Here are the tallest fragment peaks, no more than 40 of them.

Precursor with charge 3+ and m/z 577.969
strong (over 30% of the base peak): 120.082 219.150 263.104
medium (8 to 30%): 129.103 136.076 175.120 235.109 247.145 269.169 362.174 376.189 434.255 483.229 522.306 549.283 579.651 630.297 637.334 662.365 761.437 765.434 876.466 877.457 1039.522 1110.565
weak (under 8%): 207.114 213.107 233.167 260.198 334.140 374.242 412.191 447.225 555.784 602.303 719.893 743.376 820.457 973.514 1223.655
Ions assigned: 175.120 y(1), 434.255 y(3), 549.283 y(4), 662.365 y(5), 761.437 y(6), 876.466 y(7), 1039.522 y(8), 1110.565 y(9), 555.784 y(9)++, 1223.655 y(10), 743.376 y(12)++, 247.145 b(2), 362.174 b(3), 219.150 a(2), 207.114 internal AY-CO, 235.109 internal AY, 263.104 internal DF, 376.189 internal DFL, 447.225 internal DFLA, 120.082 imm F, 136.076 imm Y
Suggested sequence: FVDFLAYDVLDMKR [very strong, 99%]
Backbone bonds with an ion: 11 of 13 | Source protein: Glutathione S-transferase Mu 5 (GSTM5, P46439)

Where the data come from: The biological material was derived from Homo sapiens. Fragmentation | HCD.